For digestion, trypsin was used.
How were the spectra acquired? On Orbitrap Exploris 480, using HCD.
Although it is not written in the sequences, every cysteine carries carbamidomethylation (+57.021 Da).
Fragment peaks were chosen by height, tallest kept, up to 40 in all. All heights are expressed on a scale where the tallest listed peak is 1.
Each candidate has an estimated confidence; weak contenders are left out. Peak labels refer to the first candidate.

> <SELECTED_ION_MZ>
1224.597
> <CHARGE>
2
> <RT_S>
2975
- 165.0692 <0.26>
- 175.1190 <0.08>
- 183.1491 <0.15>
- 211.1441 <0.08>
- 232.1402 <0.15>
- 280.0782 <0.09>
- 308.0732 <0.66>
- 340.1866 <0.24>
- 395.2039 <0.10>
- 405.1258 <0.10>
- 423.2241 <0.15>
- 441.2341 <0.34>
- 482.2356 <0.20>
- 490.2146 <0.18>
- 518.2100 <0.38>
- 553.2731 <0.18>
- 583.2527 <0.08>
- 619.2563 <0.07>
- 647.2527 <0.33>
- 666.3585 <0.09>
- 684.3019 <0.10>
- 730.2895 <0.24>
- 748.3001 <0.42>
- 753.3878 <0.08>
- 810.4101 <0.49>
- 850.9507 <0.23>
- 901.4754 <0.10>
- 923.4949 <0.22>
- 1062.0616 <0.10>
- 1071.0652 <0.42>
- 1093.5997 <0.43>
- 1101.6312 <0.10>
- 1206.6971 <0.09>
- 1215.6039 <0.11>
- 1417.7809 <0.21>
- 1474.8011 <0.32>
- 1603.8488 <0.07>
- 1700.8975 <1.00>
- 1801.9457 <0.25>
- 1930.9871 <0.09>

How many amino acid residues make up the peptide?
The peptide is 23 residues long.

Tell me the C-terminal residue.
R, arginine.

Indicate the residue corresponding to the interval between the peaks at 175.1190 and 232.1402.
Observed 57.0212, residue mass 57.0215, matched to glycine (G).

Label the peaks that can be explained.
175.12 = y1 +R | 232.14 = y2 +G | 395.20 = y3 +Y | 482.24 = y4 +S | 553.27 = y5 +A | 666.36 = y6 +L | 753.39 = y7 +S | 810.41 = y8 +G | 923.49 = y9 +I | 1093.60 = y11 +GL | 1417.78 = y14 +PNI | 1474.80 = y15 +G | 1603.85 = y16 +E | 1700.90 = y17 +P | 850.95 = y17^2+ | 1801.95 = y18 +T | 901.48 = y18^2+ | 1930.99 = y19 +E | 1071.07 = y21^2+ +PI | 308.07 = b2 +M[Oxidation]C | 405.13 = b3 +P | 518.21 = b4 +I | 647.25 = b5 +E | 748.30 = b6 +T | 1062.06 = y21-H2O^2+ | 583.25 = b5-CH4SO | 684.30 = b6-CH4SO | 730.29 = b6-H2O | 280.08 = a2 | 490.21 = a4 | 619.26 = a5 | 1215.60 = prec-H2O^2+ | 183.15 = int PI-CO | 211.14 = int PI | 340.19 = int PIE | 441.23 = int PIET

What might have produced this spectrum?
M[Oxidation]CPIETPEGPNIGLIGSLASYGR (99%)

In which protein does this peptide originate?
DNA-directed RNA polymerase subunit beta (rpoB, A0A2A2UBE1, Streptomyces albidoflavus), residues 468 to 490; number of other genes with the same peptide: 1.

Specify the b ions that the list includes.
b2, b3, b4, b5 and b6.